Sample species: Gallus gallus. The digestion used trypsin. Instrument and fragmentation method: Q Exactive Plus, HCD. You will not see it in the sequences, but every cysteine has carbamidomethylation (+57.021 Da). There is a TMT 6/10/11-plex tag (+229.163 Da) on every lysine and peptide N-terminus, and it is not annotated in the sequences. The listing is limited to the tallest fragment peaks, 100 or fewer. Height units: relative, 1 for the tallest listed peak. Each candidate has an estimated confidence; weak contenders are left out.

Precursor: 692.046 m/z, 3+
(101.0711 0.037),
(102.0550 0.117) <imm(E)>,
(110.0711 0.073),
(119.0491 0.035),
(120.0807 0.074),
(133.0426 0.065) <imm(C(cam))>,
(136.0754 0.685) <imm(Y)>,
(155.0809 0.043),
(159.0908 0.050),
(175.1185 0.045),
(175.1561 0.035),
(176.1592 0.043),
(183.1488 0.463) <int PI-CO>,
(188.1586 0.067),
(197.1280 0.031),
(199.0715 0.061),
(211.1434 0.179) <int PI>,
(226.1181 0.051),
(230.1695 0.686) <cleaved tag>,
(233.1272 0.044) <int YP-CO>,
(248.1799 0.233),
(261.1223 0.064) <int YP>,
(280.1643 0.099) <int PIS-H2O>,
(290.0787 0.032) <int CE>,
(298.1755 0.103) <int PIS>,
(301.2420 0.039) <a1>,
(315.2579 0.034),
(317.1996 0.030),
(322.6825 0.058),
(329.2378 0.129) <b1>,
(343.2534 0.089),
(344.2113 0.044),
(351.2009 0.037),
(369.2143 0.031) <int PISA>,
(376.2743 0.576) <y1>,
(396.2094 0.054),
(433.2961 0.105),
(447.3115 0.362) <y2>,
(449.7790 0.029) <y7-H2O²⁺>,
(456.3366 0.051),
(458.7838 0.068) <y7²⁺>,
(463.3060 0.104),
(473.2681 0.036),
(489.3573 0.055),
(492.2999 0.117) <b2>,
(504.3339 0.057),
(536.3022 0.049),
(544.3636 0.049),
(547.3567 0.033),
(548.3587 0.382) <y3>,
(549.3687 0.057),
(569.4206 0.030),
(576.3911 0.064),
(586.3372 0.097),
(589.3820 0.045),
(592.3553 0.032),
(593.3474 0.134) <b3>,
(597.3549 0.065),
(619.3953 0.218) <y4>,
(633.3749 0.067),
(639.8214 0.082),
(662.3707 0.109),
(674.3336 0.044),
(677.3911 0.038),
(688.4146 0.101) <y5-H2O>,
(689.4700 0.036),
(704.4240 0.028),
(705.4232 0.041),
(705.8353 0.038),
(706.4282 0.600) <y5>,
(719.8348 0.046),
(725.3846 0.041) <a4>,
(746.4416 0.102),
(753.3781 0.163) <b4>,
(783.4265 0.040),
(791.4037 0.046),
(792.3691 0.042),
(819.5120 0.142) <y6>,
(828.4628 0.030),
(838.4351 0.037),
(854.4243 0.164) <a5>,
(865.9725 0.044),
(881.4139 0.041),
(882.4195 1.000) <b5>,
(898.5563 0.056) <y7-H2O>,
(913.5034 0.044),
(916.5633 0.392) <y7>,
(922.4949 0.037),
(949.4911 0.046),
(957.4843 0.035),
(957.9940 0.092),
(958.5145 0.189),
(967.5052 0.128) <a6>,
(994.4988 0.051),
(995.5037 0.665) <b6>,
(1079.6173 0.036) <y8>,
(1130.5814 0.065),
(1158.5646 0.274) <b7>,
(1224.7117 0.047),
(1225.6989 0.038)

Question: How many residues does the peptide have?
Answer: The peptide is 14 residues long.

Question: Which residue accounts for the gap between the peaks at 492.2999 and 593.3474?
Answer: They sit 101.0475 apart, and that matches threonine (T) (residue mass 101.0477).

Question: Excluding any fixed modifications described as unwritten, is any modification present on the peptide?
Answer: No reportable modification.

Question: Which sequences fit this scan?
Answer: VYTCEIYPISATAK (99%)

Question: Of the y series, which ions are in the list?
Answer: y1, y2, y3, y4, y5, y6, y7 and y8.